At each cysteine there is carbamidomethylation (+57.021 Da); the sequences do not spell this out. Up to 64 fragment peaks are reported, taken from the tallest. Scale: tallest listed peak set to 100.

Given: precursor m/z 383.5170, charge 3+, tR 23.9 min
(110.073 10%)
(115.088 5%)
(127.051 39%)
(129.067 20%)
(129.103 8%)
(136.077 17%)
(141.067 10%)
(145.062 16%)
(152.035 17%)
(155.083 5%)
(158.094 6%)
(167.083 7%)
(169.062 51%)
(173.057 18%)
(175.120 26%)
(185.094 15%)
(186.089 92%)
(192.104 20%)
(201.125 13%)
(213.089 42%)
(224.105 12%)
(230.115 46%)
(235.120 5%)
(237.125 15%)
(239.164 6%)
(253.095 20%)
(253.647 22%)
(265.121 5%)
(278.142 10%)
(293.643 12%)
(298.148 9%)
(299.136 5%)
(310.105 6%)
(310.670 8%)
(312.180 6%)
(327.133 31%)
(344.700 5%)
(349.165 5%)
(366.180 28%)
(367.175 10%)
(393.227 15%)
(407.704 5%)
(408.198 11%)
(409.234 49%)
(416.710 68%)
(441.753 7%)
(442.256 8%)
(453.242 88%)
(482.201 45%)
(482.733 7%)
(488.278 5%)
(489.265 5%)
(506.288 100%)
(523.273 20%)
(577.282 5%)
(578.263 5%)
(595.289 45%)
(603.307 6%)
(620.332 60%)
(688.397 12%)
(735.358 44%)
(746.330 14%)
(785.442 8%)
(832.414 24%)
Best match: GQMPDNPPHR [confident, 99%]
Modified residues: none | Elemental formula: C47H73N17O15S | Monoisotopic mass: 1147.5193 Da | Precursor mass error: +8.6 ppm | Explained intensity: 52% | Cleavages seen: 8 of 9 | Source protein: Neuferricin (CYB5D2, Q8WUJ1) | Residues: 228-237 | Protein's organism: Homo sapiens | Order taken from the database: G1-Q2
Peak identities: 110.073 = imm(H), 158.094 = a2, 169.062 = b2-NH3, 175.120 = y1, 185.094 = int. PD-CO, 186.089 = b2, 213.089 = int. PD, 235.120 = int. PH, 253.647 = y4^2+, 278.142 = y7^3+, 310.670 = y5^2+, 312.180 = y2, 327.133 = int. PDN, 407.704 = y7-H2O^2+, 408.198 = y7-NH3^2+, 409.234 = y3, 416.710 = y7^2+, 488.278 = y4-H2O, 489.265 = y4-NH3, 506.288 = y4, 603.307 = y5-NH3, 620.332 = y5, 735.358 = y6, 832.414 = y7

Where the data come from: Sample: Homo sapiens. Ions fragmented via HCD.